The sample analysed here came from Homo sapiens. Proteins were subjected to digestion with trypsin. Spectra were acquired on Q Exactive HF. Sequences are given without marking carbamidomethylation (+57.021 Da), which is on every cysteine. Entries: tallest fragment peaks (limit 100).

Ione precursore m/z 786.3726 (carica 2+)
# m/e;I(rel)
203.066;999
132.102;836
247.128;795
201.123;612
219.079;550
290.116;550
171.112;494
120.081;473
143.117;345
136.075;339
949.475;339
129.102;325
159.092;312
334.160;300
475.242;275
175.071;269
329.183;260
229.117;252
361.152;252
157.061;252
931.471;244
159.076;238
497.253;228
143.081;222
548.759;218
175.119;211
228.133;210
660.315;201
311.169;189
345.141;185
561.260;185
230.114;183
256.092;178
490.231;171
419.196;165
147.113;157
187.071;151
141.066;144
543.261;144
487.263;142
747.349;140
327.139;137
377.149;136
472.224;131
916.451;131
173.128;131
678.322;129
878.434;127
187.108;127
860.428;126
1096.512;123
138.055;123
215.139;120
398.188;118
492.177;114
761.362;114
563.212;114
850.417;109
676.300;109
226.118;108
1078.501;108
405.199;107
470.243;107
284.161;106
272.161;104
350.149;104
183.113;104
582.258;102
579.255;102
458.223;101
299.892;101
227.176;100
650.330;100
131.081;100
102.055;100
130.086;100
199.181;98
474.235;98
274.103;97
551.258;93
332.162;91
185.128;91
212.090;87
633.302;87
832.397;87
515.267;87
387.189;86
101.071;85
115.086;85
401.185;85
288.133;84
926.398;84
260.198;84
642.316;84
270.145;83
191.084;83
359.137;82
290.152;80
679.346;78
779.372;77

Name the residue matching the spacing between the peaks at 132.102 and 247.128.
Between the peaks lies a gap of 115.026, matching aspartate (D), for which the residue mass is 115.027.

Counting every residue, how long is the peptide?
The peptide has 15 residues.

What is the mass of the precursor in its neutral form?
1570.731 Da, obtained as 2 × (m/z − 1.00728).

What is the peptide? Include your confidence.
VAGTWYSLAM[+15.9949]AASDI
Conf.: confident, 99%

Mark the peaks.
y1 +I: 132.102
y2 +D: 247.128
y3 +S: 334.160
y4 +A: 405.199
b2 +VA: 171.112
b3 +G: 228.133
b4 +T: 329.183
b5 +W: 515.267
b6 +Y: 678.322
b8 +SL: 878.434
b9 +A: 949.475
b10 +M[+15.9949]: 1096.512
y2-H2O: 229.117
y4-H2O: 387.189
y5-H2O: 458.223
y7-H2O: 676.300
b4-H2O: 311.169
b5-H2O: 497.253
b6-H2O: 660.315
b7-H2O: 747.349
b8-H2O: 860.428
b9-H2O: 931.471
b10-H2O: 1078.501
a2: 143.117
a5: 487.263
a6: 650.330
int AGT: 230.114
int ASD-H2O: 256.092
int SLA: 272.161
int ASD: 274.103
int AM[+15.9949]A: 290.116
int LAM[+15.9949]: 332.162
int AASD: 345.141
int AM[+15.9949]AA: 361.152
int M[+15.9949]AAS: 377.149
int SLAM[+15.9949]: 419.196
imm. Y: 136.075
imm. W: 159.092

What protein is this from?
Beta-lactoglobulin (LGB, P02754, Bos taurus), residues 31 to 45.

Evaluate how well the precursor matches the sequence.
Since the calculated m/z is 786.3741, the error works out to -2.0 ppm.

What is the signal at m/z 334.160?
For m/z 334.160, the assignment is y3: the last 3 residues (SDI), charge 1+.